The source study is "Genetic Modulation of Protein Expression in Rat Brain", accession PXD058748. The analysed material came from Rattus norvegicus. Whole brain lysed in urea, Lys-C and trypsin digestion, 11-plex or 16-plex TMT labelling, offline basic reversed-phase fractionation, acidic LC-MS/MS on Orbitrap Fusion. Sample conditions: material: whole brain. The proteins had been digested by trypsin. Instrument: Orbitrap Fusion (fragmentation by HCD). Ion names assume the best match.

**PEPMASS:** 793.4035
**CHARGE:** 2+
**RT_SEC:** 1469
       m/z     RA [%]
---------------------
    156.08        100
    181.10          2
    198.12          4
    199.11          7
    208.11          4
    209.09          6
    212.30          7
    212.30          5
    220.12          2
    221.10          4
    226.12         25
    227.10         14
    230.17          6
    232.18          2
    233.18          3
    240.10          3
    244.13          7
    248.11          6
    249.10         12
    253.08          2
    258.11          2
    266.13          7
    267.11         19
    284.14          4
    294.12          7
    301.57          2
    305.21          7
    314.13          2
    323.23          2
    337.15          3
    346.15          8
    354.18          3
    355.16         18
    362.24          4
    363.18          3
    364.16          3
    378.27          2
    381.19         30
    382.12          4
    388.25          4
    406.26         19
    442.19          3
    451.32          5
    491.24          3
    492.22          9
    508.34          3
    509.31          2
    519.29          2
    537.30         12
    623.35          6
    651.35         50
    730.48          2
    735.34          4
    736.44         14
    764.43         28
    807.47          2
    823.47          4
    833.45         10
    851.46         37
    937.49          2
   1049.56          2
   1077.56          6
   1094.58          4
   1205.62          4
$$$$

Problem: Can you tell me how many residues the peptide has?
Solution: Length: 11 residues.

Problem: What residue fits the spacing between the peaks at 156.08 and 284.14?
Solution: Delta = 128.06; match: glutamine (Q) (residue mass 128.06).

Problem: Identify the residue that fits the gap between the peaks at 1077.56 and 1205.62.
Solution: Observed 128.06, residue mass 128.06, matched to glutamine (Q).

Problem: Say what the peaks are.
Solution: 156.08 is y1 +H | 284.14 is y2 +Q | 381.19 is y3 +P | 735.34 is y6 +PEQ | 406.26 is b1 +(tmtpro)-T | 537.30 is b2 +M | 651.35 is b3 +N | 764.43 is b4 +I | 851.46 is b5 +S | 1077.56 is b7 +PE | 1205.62 is b8 +Q | 266.13 is y2-H2O | 267.11 is y2-NH3 | 363.18 is y3-H2O | 364.16 is y3-NH3 | 491.24 is y4-H2O | 492.22 is y4-NH3 | 519.29 is b2-H2O | 833.45 is b5-H2O | 378.27 is a1 | 509.31 is a2 | 623.35 is a3 | 736.44 is a4 | 823.47 is a5 | 1049.56 is a7 | 198.12 is internal QP-CO | 199.11 is internal PE-CO | 209.09 is internal PE-H2O | 226.12 is internal QP | 227.10 is internal PE | 240.10 is internal EQ-H2O | 258.11 is internal EQ | 314.13 is internal SPE | 337.15 is internal PEQ-H2O | 354.18 is internal QPQ | 355.16 is internal PEQ | 442.19 is internal SPEQ | 305.21 is intact tag

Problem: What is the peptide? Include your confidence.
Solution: (tmtpro)-TMNISPEQPQH
Reliability: 0.99

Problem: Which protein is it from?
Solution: SEC23-interacting protein (Sec23ip, A6IA18), residues 995 to 1005.

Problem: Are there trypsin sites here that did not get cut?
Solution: No, none.

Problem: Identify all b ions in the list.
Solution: b1, b2, b3, b4, b5, b7 and b8.